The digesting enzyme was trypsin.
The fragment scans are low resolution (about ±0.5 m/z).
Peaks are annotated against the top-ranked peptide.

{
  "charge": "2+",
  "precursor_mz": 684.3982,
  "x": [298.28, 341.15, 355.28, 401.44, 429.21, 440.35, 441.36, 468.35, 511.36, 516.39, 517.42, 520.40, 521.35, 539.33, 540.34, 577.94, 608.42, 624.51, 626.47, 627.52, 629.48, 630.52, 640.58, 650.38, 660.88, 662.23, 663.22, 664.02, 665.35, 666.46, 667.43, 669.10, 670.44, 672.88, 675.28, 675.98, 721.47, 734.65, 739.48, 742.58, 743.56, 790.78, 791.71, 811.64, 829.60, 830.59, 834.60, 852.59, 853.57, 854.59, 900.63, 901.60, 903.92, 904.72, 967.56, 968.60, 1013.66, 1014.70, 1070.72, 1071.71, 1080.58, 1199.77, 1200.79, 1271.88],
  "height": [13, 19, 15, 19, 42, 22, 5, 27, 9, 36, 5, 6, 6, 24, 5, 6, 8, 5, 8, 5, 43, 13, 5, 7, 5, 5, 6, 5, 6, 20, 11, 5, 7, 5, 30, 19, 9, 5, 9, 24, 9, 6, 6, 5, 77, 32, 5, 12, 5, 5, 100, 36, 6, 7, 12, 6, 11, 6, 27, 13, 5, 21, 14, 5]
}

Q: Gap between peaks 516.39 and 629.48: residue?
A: The distance between the peaks is 113.09, which fits the residue mass of leucine or isoleucine (L/I), 113.08.

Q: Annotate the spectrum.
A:
y3 401.44
y4 516.39
y5 629.48
y6 742.58
y7 829.60
y8 900.63
y9 1013.66
y10 1070.72
y11 1199.77
b3 298.28
b4 355.28
b5 468.35
b6 539.33
b7 626.47
b8 739.48
b9 852.59
b10 967.56
b11 1080.58
y7-18 811.64
b6-18 521.35
b7-18 608.42
b8-18 721.47
b9-18 834.60
a5 440.35
a6 511.36
p-18^2 675.28
y4+i 517.42
b6+i 540.34
y5+i 630.52
y6+i 743.56
y7+i 830.59
b9+i 853.57
y8+i 901.60
b10+i 968.60
y9+i 1014.70
y10+i 1071.71
y11+i 1200.79

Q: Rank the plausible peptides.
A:
  PAEGLASLLDLIR (prob. 0.99)